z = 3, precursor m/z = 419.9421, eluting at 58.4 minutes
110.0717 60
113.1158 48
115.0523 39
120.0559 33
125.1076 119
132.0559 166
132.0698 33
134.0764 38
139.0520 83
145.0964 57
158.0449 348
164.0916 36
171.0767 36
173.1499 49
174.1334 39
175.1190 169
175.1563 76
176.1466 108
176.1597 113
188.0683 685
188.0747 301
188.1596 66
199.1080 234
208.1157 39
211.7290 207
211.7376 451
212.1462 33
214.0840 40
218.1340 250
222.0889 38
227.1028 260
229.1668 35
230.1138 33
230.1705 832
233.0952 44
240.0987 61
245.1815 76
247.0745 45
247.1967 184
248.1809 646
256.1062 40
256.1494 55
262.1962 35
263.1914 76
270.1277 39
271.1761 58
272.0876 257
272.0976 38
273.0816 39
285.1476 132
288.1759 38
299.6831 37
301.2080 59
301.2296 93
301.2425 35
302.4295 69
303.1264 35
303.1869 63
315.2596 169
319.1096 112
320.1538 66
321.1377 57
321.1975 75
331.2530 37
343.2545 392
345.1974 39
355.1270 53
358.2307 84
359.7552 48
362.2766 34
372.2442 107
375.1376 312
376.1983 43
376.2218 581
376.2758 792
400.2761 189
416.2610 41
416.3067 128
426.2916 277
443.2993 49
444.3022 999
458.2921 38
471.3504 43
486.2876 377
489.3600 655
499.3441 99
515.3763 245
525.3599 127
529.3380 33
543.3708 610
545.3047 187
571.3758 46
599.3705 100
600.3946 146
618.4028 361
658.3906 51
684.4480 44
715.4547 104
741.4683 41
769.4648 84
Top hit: (+229.16)-LTVPEIK(+229.16) (prob. 0.99)
Modified residues: a TMT 6/10/11-plex tag on the N-terminus and a TMT 6/10/11-plex tag on K7
Formula: C53[13C]8H106N10[15N]2O15
Theoretical neutral mass: 1256.8110 Da
Error: -5.2 ppm
Matched intensity: 40%
Backbone bonds with an ion: 6 of 6
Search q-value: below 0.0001
Species: Synechococcus sp.
Stretches of unproven order: none
Peaks accounted for:
b2 444.30
tag ion 230.17
y1 376.28
y2 489.36
b3 543.37
b1 343.25
y3 618.40
b2-H2O 426.29
a3 515.38
a1 315.26
y3-H2O 600.39
a2 416.31
b3-H2O 525.36
y4 715.45
y4++ 358.23
b5 769.46
y2++ 245.18
y2-H2O 471.35
a5 741.47
y6++ 458.29

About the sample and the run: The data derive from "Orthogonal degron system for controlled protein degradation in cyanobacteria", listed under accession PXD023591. The sample was taken from Synechococcus elongatus PCC 7942 = FACHB-805. Sample details: strain: PCC 7942; method: TMT labelling, nanoLC-MS/MS Q Exactive HF-X, HCD DDA; mixed conditions: uninduced, 2 h induced, 4 h induced degron system (3 replicates each). Protease: trypsin.